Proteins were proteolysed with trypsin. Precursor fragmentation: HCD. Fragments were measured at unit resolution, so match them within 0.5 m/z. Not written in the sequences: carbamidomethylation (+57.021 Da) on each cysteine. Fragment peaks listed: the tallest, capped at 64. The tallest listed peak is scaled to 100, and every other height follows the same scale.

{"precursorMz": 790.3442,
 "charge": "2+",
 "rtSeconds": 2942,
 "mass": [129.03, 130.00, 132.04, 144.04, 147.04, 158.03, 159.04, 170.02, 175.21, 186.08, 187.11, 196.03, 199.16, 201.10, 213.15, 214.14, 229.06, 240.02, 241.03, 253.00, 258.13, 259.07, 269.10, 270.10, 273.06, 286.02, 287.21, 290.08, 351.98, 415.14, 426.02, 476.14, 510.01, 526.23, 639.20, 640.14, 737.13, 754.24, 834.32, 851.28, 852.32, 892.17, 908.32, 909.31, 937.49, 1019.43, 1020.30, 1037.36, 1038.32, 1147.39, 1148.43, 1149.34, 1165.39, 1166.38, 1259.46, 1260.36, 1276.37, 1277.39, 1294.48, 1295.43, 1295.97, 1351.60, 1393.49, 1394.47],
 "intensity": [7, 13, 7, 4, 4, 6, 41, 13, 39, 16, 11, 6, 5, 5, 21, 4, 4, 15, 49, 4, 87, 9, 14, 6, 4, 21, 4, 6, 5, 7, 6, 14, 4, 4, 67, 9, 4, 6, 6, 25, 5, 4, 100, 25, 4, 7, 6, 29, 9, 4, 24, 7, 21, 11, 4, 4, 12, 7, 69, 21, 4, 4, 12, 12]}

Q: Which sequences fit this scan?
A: WVEQEGPDYWDR
Confidence in the match: 0.99

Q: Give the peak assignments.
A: y7 = 908.32, a2 = 258.13, y10 = 1294.48, y4 = 639.20, y1 = 175.21, y8 = 1037.36, y6 = 851.28, y7 13C = 909.31, y9-NH3 = 1148.43, y9 = 1165.39, y10 13C = 1295.43, b2 = 286.02, b2-NH3 = 269.10, y3 = 476.14, y11 = 1393.49, y10-H2O = 1276.37, y11 13C = 1394.47, y9 13C = 1166.38, y8 13C = 1038.32, y4 13C = 640.14, y9-NH3 13C = 1149.34, b3 = 415.14, y8-H2O = 1019.43, y6^2 = 426.02, y6-NH3 = 834.32, y2 = 290.08, y5 = 754.24, y1-NH3 = 158.03, y6 13C = 852.32, b4-NH3 = 526.23, y5-NH3 = 737.13, y9-H2O = 1147.39, y2-NH3 = 273.06

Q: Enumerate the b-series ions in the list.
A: b2 and b3.

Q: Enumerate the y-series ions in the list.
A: y1, y2, y3, y4, y5, y6, y7, y8, y9, y10 and y11.

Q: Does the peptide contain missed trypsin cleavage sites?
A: No.